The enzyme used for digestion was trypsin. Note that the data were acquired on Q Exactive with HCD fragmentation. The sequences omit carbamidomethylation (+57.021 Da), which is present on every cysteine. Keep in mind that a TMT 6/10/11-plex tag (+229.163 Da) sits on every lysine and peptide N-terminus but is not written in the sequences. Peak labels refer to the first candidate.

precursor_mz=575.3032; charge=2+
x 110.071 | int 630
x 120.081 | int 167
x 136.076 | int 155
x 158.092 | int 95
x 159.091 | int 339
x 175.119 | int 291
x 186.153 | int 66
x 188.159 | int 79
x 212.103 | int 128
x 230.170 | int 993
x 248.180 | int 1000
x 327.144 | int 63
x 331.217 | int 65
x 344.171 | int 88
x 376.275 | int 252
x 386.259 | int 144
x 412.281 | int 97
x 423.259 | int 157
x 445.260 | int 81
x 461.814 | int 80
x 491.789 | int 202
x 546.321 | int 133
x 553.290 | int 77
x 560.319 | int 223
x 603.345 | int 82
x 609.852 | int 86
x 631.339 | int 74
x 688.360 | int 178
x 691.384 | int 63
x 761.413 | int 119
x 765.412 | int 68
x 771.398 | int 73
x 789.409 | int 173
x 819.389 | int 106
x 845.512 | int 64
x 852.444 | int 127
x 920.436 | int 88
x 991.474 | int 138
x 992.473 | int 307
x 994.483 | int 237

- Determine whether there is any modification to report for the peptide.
  Nope.

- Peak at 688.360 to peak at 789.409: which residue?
  Observed difference: 101.049. Matching residue: threonine (T). Residue mass: 101.048.

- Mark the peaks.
  y(1)-17 158.09 | immonium W 159.09 | y(1) 175.12 | tag ion 230.17 | b(1) 331.22 | y(2)-17 344.17 | b(3) 445.26 | a(4) 603.35 | b(4) 631.34 | b(5) 688.36 | a(6) 761.41 | b(6)-18 771.40 | b(6) 789.41 | y(7) 819.39

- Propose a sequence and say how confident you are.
  TGGWGTWR
Chance of being right: 99%

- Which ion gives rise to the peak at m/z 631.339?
  m/z 631.339 is b(4): the first 4 residues (TGGW), charge 1+.

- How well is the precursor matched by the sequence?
  Calculation gives m/z 575.3038, hence an error of -1.0 ppm.